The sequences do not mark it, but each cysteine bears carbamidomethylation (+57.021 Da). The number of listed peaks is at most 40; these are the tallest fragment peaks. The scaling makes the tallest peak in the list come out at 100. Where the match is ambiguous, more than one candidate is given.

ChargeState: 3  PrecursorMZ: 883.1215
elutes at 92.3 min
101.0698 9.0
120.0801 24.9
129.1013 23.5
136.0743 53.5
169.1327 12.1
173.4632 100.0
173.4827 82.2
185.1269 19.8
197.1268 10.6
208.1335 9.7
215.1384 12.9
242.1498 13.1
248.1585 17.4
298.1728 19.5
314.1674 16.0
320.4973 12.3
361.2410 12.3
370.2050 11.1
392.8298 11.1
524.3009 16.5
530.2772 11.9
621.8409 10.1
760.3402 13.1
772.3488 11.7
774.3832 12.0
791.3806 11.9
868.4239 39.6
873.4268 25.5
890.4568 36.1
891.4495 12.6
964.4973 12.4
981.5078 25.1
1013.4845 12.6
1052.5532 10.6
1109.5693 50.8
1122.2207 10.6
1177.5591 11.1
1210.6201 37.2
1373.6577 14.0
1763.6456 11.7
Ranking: {"LAELNSYVPVTSYTGALTNEYLTK": "firm"}
Precursor mass error: -0.1 ppm | Bonds covered: 12 of 23 | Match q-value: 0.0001 | From protein: E1 ubiquitin-activating enzyme (ROHU_023509, A0A498MPV8) | Species: Labeo rohita
Matched peaks:
imm(Y) 136.0743
y10 1109.5693
y7 868.4239
y11 1210.6201
b8 890.4568
b8-NH3 873.4268
y8 981.5078
y1-H2O 129.1013
b2 185.1269
internal-PVT 298.1728
y2 248.1585
y4 524.3009
b3 314.1674
internal-GAL 242.1498
internal-LT 215.1384
y8-NH3 964.4973
y3 361.2410
internal-VP-CO 169.1327
b7 791.3806
internal-VP 197.1268
y9 1052.5532

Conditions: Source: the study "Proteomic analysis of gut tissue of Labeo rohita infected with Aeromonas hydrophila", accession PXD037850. Sample: Labeo rohita. Sample conditions: material: intestine tissue; treatment: vehicle (PBS injection); time: 48 hours post infection. The digestion used trypsin. Fragmentation: HCD; instrument: Orbitrap Fusion.